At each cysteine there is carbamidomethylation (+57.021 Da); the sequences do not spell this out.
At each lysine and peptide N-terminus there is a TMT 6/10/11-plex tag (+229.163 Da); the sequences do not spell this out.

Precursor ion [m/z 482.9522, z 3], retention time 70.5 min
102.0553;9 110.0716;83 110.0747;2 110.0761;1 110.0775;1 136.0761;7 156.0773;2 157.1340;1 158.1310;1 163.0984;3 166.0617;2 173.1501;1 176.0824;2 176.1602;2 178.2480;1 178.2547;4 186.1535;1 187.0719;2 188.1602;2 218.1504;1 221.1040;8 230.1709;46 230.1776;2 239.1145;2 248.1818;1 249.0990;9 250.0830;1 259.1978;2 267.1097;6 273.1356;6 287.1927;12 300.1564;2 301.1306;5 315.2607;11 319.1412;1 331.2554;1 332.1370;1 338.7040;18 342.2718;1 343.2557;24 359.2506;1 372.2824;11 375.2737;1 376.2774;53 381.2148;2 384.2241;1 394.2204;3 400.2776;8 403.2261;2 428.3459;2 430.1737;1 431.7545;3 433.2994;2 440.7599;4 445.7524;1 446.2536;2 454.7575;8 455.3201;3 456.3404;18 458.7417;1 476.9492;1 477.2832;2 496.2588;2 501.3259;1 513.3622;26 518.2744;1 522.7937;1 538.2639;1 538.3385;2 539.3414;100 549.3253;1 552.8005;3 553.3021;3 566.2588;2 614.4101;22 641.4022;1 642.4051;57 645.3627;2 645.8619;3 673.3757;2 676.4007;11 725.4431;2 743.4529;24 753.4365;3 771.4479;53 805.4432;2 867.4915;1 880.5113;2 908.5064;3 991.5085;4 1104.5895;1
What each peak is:
376.28: y1 +K
539.34: y2 +Y
676.40: y3 +H
338.70: y3^2+
805.44: y4 +E
403.23: y4^2+
991.51: y6 +GE
496.26: y6^2+
1104.59: y7 +L
552.80: y7^2+
343.26: b1 +I
456.34: b2 +L
513.36: b3 +G
642.41: b4 +E
771.45: b5 +E
908.51: b6 +H
454.76: b6^2+
359.25: y1-NH3
394.22: y4-H2O^2+
458.74: y5-H2O^2+
753.44: b5-H2O
445.75: b6-H2O^2+
315.26: a1
428.35: a2
614.41: a4
743.45: a5
880.51: a6
476.95: p-H2O^3+
187.07: internal-GE
239.11: internal-EH-CO
249.10: internal-EH-H2O
267.11: internal-EH
273.14: internal-HY-CO
300.16: internal-LGE
301.13: internal-HY
430.17: internal-EHY
102.06: immonium E
110.07: immonium H
136.08: immonium Y
230.17: tag ion
553.30: y7^2+ M+1
First choice: ILGEEHYK
Match confidence: low
Alternative assignments: IIGEEHYK [low]
The sequence fits with Ile and with Leu.
Measured neutral mass: 1445.835 Da

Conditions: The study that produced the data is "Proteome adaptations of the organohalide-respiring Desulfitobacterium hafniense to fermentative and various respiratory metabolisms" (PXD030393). This one is from Desulfitobacterium hafniense DCB-2. Sample details: strain: DCB-2; material: cells; extract: OFF-Gel peptide fraction; fraction: 05. For digestion, trypsin was used. The fragmentation method was HCD, and the measurements were made on Orbitrap Fusion Lumos.